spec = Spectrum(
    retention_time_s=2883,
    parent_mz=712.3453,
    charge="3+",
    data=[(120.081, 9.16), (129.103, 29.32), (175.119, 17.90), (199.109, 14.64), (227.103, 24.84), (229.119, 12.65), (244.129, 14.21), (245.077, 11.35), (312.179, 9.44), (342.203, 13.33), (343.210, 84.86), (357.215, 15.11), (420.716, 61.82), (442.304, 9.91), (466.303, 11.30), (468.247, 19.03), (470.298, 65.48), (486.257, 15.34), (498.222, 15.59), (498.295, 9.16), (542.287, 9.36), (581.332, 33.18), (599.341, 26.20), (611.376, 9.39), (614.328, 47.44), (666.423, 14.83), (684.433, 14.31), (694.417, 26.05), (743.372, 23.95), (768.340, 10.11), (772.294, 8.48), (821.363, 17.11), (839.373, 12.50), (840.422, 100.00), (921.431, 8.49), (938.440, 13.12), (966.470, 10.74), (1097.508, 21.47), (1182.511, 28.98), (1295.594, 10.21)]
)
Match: EQ[Deamidated]LMHQAVEDLPEGVDPAR (0.70); EQLMHQ[Deamidated]AVEDLPEGVDPAR (0.25)
Source protein: Villin-like protein (VILL, O15195); Residues: 799-817; Organism: Homo sapiens; Observed mass: 2134.014 Da
Ion assignments for the first candidate: 175.119 is y1, 199.109 is PE-CO internal, 227.103 is PE internal, 229.119 is VE internal, 245.077 is ED internal, 343.210 is y3, 420.716 is y8^2, 468.247 is y9-H2O^2, 498.222 is PEGVD internal, 614.328 is y6, 743.372 is y7, 768.340 is b6, 821.363 is b7-H2O, 839.373 is b7, 840.422 is y8, 938.440 is b8, 1182.511 is b10, 1295.594 is b11

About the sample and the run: organism=Homo sapiens. Peptides were produced with trypsin as the protease. Peptide fragmentation: HCD.